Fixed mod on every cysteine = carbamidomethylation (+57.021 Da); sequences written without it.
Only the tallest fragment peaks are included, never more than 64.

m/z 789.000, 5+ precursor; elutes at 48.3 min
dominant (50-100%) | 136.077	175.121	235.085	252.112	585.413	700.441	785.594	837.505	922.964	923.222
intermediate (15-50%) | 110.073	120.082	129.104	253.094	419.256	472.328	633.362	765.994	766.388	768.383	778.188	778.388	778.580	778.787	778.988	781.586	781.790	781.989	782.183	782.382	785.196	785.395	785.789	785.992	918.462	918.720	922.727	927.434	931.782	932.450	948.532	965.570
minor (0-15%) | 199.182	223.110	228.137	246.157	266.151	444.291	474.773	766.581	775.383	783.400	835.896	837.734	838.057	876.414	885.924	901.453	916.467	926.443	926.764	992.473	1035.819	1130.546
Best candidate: HSCEPCQTLAVRSYRLHEAFSPVSYQHDLALLR (0.60)
Identified fragments:
| m/z | ion |
|---|---|
| 110.073 | H immonium |
| 120.082 | F immonium |
| 136.077 | Y immonium |
| 175.121 | y1 |
| 419.256 | y7++ |
| 472.328 | y4 |
| 474.773 | y8-NH3++ |
| 585.413 | y5 |
| 700.441 | y6 |
| 785.395 | prec-H2O^5 |
| 785.594 | prec-NH3^5 |
| 785.789 | prec-NH3^5 13C |
| 785.992 | prec-NH3^5 13C2 |
| 837.505 | y7 |
| 876.414 | b22+++ |
| 948.532 | y8-NH3 |
| 965.570 | y8 |

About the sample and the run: The sample originates from Homo sapiens. Tandem mass spectra were obtained by HCD.